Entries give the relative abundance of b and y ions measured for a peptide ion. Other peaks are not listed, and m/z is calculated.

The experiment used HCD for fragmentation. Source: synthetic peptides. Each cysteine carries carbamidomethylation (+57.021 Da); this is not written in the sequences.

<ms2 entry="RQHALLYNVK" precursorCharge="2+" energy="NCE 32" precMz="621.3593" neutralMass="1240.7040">
<mz>1095.606 1085.610 996.537 957.552 882.494 820.493 749.456 719.431 636.372 606.347 548.307 523.287 498.772 493.263 441.751 422.226 360.224 303.677 285.167 246.181 147.113</mz>
<intensity>18 3 61 3 41 2 2 57 9 42 20 16 100 17 35 8 73 26 6 29 50</intensity>
<annotation>"b9+" "y9+" "b8+" "y8+" "b7+" "y7+" "y6+" "b6+" "y5+" "b5+" "b9++" "y4+" "b8++" "b4+" "b7++" "b3+" "y3+" "b5++" "b2+" "y2+" "y1+"</annotation>
</ms2>

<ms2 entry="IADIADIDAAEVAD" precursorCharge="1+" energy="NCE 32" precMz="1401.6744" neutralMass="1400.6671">
<mz>1098.531 969.489 898.452 827.415 712.388 599.304 484.277 413.239 300.155 205.082 185.128</mz>
<intensity>2 6 10 10 11 72 18 29 100 2 9</intensity>
<annotation>"b11+" "b10+" "b9+" "b8+" "b7+" "b6+" "b5+" "b4+" "b3+" "y2+" "b2+"</annotation>
</ms2>

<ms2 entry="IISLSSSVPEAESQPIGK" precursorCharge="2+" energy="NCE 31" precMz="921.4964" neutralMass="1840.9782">
<mz>1615.817 1528.785 1415.701 1328.669 1241.637 1154.605 1055.537 958.484 829.441 787.456 758.404 629.362 542.330 528.272 514.324 427.292 414.271 317.218 314.207 227.175 204.134 147.113</mz>
<intensity>5 1 9 8 8 9 100 2 8 1 5 11 4 3 4 2 48 2 17 20 13 2</intensity>
<annotation>"y16+" "y15+" "y14+" "y13+" "y12+" "y11+" "y10+" "y9+" "y8+" "b8+" "y7+" "y6+" "y5+" "y10++" "b5+" "b4+" "y4+" "y3+" "b3+" "b2+" "y2+" "y1+"</annotation>
</ms2>

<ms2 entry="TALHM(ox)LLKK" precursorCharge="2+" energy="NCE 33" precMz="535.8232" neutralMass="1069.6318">
<mz>924.534 898.554 796.439 785.470 683.354 648.411 570.270 501.376 485.299 449.781 423.235 393.239 388.292 286.176 275.208 173.092 147.113</mz>
<intensity>10 24 37 56 45 33 27 19 23 55 30 45 12 8 43 69 100</intensity>
<annotation>"b8+" "y7+" "b7+" "y6+" "b6+" "y5+" "b5+" "y4+" "y8++" "y7++" "b4+" "y6++" "y3+" "b3+" "y2+" "b2+" "y1+"</annotation>
</ms2>

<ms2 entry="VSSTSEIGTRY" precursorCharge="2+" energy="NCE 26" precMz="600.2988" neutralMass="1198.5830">
<mz>1100.522 1018.516 1013.490 926.458 825.410 738.378 704.346 609.336 550.765 509.762 507.249 496.251 463.733 462.219 439.230 413.209 375.187 338.182 274.140 187.108 182.081</mz>
<intensity>39 2 63 26 54 31 5 56 7 12 10 100 4 2 11 3 5 8 3 56 4</intensity>
<annotation>"y10+" "b10+" "y9+" "y8+" "y7+" "y6+" "b7+" "y5+" "y10++" "b10++" "y9++" "y4+" "y8++" "b5+" "y3+" "y7++" "b4+" "y2+" "b3+" "b2+" "y1+"</annotation>
</ms2>

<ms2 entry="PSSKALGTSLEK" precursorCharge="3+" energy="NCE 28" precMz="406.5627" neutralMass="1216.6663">
<mz>946.557 942.525 829.441 818.462 747.425 742.409 641.362 634.341 584.340 577.319 560.814 536.288 517.298 476.271 473.782 471.766 471.256 415.224 400.219 389.239 321.184 292.674 276.155 272.124 236.132 200.613 185.092 147.113</mz>
<intensity>4 4 11 39 36 3 3 99 4 17 100 4 19 26 18 3 13 7 14 10 1 22 16 3 8 3 11 35</intensity>
<annotation>"y9+" "b10+" "b9+" "y8+" "y7+" "b8+" "b7+" "y6+" "b6+" "y5+" "y11++" "b11++" "y10++" "y4+" "y9++" "b10++" "b5+" "b9++" "b4+" "y3+" "b7++" "b6++" "y2+" "b3+" "b5++" "b4++" "b2+" "y1+"</annotation>
</ms2>

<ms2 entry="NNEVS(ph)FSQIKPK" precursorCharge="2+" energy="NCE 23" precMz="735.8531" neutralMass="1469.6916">
<mz>1227.541 1113.570 1099.446 1014.502 700.435 485.345 457.204 372.261 358.136 244.166 229.093</mz>
<intensity>25 29 25 42 20 12 21 50 41 100 40</intensity>
<annotation>"b10+" "y9+" "b9+" "y8+" "y6+" "y4+" "b4+" "y3+" "b3+" "y2+" "b2+"</annotation>
</ms2>

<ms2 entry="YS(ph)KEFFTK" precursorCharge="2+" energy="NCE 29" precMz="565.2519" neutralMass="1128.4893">
<mz>966.433 799.435 671.340 542.297 483.720 400.221 395.229 331.069 248.160 147.113</mz>
<intensity>2 16 100 58 4 13 34 3 51 64</intensity>
<annotation>"y7+" "y6+" "y5+" "y4+" "y7++" "y6++" "y3+" "b2+" "y2+" "y1+"</annotation>
</ms2>

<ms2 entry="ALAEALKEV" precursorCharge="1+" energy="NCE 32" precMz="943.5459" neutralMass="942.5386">
<mz>826.467 759.425 697.424 688.388 569.329 559.345 488.308 456.245 385.208 375.224 256.166 185.128</mz>
<intensity>55 6 8 6 31 12 18 100 68 55 30 23</intensity>
<annotation>"b8+" "y7+" "b7+" "y6+" "b6+" "y5+" "y4+" "b5+" "b4+" "y3+" "b3+" "b2+"</annotation>
</ms2>

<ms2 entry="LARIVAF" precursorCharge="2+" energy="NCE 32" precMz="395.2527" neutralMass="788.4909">
<mz>676.414 624.419 605.377 553.382 454.314 341.230 237.123 185.128 166.086</mz>
<intensity>18 43 8 49 27 37 17 4 100</intensity>
<annotation>"y6+" "b6+" "y5+" "b5+" "b4+" "b3+" "y2+" "b2+" "y1+"</annotation>
</ms2>

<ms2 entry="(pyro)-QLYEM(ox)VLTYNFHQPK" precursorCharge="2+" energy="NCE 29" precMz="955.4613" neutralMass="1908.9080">
<mz>1666.757 1538.698 1393.693 1246.658 1147.589 1034.505 977.465 933.458 843.403 770.394 763.333 761.872 697.350 664.265 656.352 623.833 574.298 517.756 517.229 509.283 388.187 372.224 244.166 147.113</mz>
<intensity>7 4 7 26 74 82 6 46 10 23 38 8 14 100 15 7 7 2 63 18 30 20 68 6</intensity>
<annotation>"b13+" "b12+" "y11+" "y10+" "y9+" "y8+" "b8+" "y7+" "y13++" "y6+" "b6+" "y12++" "y11++" "b5+" "y5+" "y10++" "y9++" "y8++" "b4+" "y4+" "b3+" "y3+" "y2+" "y1+"</annotation>
</ms2>

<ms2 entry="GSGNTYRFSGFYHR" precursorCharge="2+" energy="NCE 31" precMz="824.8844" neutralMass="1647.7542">
<mz>1474.650 1447.687 1337.591 1174.528 1027.459 970.438 913.432 883.406 796.374 766.363 752.858 737.829 736.337 724.347 679.331 667.325 622.310 616.802 475.241 417.173 312.178 175.119 145.061</mz>
<intensity>46 8 23 11 4 4 25 3 3 16 4 11 11 10 13 4 6 9 7 3 13 100 3</intensity>
<annotation>"b13+" "y11+" "b12+" "b11+" "b10+" "b9+" "y7+" "b8+" "y13++" "y6+" "y12++" "b13++" "b7+" "y11++" "y5+" "y10++" "y4+" "y9++" "y3+" "b5+" "y2+" "y1+" "b2+"</annotation>
</ms2>